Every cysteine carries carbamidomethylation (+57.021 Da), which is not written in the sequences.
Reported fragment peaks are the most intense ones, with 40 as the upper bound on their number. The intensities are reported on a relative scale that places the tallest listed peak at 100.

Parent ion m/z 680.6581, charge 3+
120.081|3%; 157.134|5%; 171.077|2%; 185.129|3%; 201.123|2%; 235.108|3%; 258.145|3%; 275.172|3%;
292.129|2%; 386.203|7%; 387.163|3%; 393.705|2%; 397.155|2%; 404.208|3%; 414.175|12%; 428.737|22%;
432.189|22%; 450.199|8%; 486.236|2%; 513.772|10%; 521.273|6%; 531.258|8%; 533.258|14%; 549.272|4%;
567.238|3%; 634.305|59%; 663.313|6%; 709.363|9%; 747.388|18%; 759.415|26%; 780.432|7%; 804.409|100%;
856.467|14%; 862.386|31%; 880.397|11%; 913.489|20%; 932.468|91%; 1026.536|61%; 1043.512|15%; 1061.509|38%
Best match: ALEGCTFTVEGAGLTEEQK (confidence 99%)
PTMs: only the fixed ones
Theoretical neutral mass: 2038.9517 Da
Mass error: +0.4 ppm
Share of listed intensity explained: 63%
Backbone bonds with an ion: 9 of 18
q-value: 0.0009
Source protein: Protein-glutamine gamma-glutamyltransferase 2 (TGM2, P21980)
Protein's organism: Homo sapiens
Cleavage: one end was not made by the enzyme
Residues whose order the peaks leave open: A1-L2, E3-T8, G11-A12, Q18-K19
Marked peaks: 120.081 immonium F, 157.134 a_2, 185.129 b_2, 201.123 internal TV, 258.145 y_2-NH3, 275.172 y_2, 386.203 y_3-H2O, 393.705 y_7-H2O++, 531.258 y_10++, 533.258 y_4, 634.305 y_5, 747.388 y_6, 804.409 y_7, 862.386 b_8-H2O, 880.397 b_8, 932.468 y_9, 1043.512 y_10-H2O, 1061.509 y_10

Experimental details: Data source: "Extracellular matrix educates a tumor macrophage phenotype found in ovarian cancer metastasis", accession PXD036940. The material is from Homo sapiens. Sample details: clinical group: ovarian cancer metastasis; extract: ECM enrichment, urea solubilization, trypsin digest. Proteins were proteolysed with trypsin. Data were collected on Q Exactive.